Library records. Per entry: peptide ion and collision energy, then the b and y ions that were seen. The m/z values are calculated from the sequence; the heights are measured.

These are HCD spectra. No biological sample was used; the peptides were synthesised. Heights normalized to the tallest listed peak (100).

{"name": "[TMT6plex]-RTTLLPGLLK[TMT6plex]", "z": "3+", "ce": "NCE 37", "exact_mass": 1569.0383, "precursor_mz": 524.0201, "mz": [193.639,244.163,245.184,294.687,351.229,376.276,378.763,386.271,407.771,435.305,456.297,484.808,489.360,541.350,588.367,597.892,602.444,659.465,701.451,756.518,814.535,869.602,968.609,1081.693], "rel_int": [3,2,2,14,39,86,52,5,71,3,17,38,83,22,5,9,28,77,41,100,48,3,13,6], "annotation": ["b1^2+","b2^2+","y2^2+","b3^2+","b4^2+","y1","y5^2+","b1","b5^2+","y6^2+","b6^2+","b7^2+","y2","b8^2+","b3","b9^2+","y3","y4","b4","y5","b5","y6","b7","b8"]}

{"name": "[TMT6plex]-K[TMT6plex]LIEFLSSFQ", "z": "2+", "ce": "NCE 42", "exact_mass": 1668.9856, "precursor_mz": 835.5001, "mz": [147.076,294.145,545.357,587.428,601.899,645.415,688.931,700.512,813.596,942.639,1089.707,1202.791,1289.823], "rel_int": [56,20,100,34,36,23,2,25,20,39,15,8,2], "annotation": ["y1","y2","b5^2+","b1","b6^2+","b7^2+","b8^2+","b2","b3","b4","b5","b6","b7"]}

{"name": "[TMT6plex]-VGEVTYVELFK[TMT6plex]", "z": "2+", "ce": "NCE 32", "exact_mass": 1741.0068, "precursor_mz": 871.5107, "mz": [329.239,376.276,386.260,514.305,515.303,523.344,614.371,636.428,715.419,765.471,864.539,878.482,977.551,1027.603,1106.593,1128.650,1219.677,1227.719,1356.761,1366.746,1413.783], "rel_int": [76,92,18,4,100,67,63,62,51,59,45,53,49,38,64,55,41,31,8,23,52], "annotation": ["b1","y1","b2","y6^2+","b3","y2","b4","y3","b5","y4","y5","b6","b7","y6","b8","y7","b9","y8","y9","b10","y10"]}